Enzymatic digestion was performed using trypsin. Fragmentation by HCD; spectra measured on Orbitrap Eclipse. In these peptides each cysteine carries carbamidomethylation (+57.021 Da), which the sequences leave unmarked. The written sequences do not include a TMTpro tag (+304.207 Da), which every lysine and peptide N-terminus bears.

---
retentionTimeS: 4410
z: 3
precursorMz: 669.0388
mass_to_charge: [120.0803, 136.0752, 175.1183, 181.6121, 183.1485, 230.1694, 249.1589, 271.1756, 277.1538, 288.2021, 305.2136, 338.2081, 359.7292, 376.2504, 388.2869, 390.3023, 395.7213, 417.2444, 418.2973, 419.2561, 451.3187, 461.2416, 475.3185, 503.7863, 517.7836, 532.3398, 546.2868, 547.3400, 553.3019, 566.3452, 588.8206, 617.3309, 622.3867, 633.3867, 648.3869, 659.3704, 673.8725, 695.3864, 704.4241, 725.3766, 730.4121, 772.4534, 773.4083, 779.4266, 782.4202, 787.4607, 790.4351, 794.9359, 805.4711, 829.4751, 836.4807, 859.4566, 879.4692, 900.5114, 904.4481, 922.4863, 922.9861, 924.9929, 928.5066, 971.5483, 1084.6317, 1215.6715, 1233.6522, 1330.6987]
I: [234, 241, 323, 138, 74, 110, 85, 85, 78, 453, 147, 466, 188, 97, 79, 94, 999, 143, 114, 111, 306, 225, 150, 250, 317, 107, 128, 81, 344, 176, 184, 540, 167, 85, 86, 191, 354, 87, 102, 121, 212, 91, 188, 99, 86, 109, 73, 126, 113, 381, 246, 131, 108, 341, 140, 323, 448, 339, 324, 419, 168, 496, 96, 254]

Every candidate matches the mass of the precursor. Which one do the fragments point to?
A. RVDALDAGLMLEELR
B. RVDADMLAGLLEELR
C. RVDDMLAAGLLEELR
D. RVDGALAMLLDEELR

It's C: RVDDMLAAGLLEELR.

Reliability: very strong
Ions assigned: 175.12 [y(1)]; 271.18 [y(2)-NH3]; 288.20 [y(2)]; 305.21 [whole tag]; 338.21 [b(3)++]; 395.72 [b(4)++]; 417.24 [y(3)]; 461.24 [b(5)++]; 517.78 [b(6)++]; 546.29 [y(4)]; 553.30 [b(7)++]; 588.82 [b(8)++]; 617.33 [b(9)++]; 659.37 [y(5)]; 673.87 [b(10)++]; 730.41 [b(11)++]; 772.45 [y(6)]; 773.41 [b(4)-NH3]; 790.44 [b(4)]; 794.94 [b(12)++]; 829.48 [y(7)]; 859.46 [b(13)++]; 900.51 [y(8)]; 904.45 [b(5)-NH3]; 971.55 [y(9)]; 1084.63 [y(10)]; 1215.67 [y(11)]; 1233.65 [b(9)]; 1330.70 [y(12)]